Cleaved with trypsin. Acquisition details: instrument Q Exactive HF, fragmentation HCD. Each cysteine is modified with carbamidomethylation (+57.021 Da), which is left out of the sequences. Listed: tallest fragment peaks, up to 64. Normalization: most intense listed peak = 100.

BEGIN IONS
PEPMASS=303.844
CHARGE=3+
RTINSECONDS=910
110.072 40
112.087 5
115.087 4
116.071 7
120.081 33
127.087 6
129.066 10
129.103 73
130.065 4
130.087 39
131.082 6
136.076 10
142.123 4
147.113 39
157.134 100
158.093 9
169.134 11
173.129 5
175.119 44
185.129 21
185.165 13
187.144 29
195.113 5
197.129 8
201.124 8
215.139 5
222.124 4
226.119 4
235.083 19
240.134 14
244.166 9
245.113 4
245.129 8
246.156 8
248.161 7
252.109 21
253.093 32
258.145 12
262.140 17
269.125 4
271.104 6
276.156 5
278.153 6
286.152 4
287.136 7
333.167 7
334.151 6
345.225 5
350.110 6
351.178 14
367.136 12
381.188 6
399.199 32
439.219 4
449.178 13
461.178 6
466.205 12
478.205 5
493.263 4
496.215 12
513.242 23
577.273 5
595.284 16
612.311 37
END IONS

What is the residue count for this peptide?
It contains 8 residues.

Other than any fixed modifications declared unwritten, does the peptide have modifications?
No modifications to list.

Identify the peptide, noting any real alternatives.
IAIVNHDK
Est. probability: 99%
Could also be: none close

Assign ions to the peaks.
y1 = 147.113 | y2 = 262.140 | y3 = 399.199 | y4 = 513.242 | y5 = 612.311 | b2 = 185.129 | y1-H2O = 129.103 | y1-NH3 = 130.087 | y2-NH3 = 245.113 | y3-H2O = 381.188 | y4-NH3 = 496.215 | y5-NH3 = 595.284 | a2 = 157.134 | int. NH = 252.109 | int. HD = 253.093 | int. VNH = 351.178 | int. NHD = 367.136 | int. VNHD = 466.205 | imm(H) = 110.072

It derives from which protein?
ATP-binding cassette sub-family E member 1 (Abce1, P61222), residues 8 to 15.

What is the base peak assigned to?
m/z: 157.134 | Ion: a2 | Description: the first 2 residues (IA), charge 1+, minus CO